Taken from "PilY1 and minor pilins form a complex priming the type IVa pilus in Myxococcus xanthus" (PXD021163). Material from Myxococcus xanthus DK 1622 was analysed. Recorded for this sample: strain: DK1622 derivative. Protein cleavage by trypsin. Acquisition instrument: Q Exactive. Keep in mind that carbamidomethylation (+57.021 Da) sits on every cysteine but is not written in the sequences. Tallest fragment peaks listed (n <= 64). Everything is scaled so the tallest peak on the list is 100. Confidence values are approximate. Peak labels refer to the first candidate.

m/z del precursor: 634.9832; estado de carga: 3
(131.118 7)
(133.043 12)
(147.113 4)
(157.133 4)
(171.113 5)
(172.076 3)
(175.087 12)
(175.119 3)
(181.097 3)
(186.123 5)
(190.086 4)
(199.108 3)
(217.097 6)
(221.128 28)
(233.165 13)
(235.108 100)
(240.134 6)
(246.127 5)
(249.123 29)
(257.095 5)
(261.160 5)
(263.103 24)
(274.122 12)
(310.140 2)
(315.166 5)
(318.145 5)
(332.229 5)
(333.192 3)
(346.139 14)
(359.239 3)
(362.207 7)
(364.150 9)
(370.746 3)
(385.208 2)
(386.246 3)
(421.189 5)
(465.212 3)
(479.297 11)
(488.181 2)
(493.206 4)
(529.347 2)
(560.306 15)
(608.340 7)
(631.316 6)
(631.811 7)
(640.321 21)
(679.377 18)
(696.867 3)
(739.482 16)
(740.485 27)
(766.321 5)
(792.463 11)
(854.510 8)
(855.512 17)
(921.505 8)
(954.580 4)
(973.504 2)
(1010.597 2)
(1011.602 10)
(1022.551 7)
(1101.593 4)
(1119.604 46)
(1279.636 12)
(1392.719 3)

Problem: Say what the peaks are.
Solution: 147.113 (y1), 332.229 (y3), 479.297 (y4), 608.340 (y5), 679.377 (y6), 792.463 (y7), 921.505 (y8), 1022.551 (y9), 1119.604 (y10), 560.306 (y10 2+), 1279.636 (y11), 640.321 (y11 2+), 1392.719 (y12), 696.867 (y12 2+), 263.103 (b2), 364.150 (b3), 1101.593 (y10-H2O), 631.316 (y11-H2O 2+), 631.811 (y11-NH3 2+), 346.139 (b3-H2O), 493.206 (b4-H2O), 766.321 (b6-H2O), 235.108 (a2), 171.113 (int(PT-CO)), 181.097 (int(PT-H2O)), 186.123 (int(GK)), 199.108 (int(PT)), 221.128 (int(FT-CO)), 233.165 (int(FI-CO)), 246.127 (int(IC-CO)), 249.123 (int(FT)), 261.160 (int(FI)), 274.122 (int(IC)), 333.192 (int(FGK)), 362.207 (int(TFI)), 421.189 (int(FIC)), 488.181 (int(CPTE)), 133.043 (immonium C(cam))

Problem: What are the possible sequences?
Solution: {"DFTFICPTEIAEFGKK": "secure"}

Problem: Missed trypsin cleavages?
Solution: The missed-cleavage count is 1, with no cut after K15.

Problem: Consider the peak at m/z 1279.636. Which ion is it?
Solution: m/z 1279.636 is labelled y11, which refers to the last 11 residues (CPTEIAEFGKK), charge 1+.

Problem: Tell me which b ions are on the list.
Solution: b2 and b3.

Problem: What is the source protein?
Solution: Alkyl hydroperoxide reductase C (ahpC, Q1DC07), residues 46 to 61.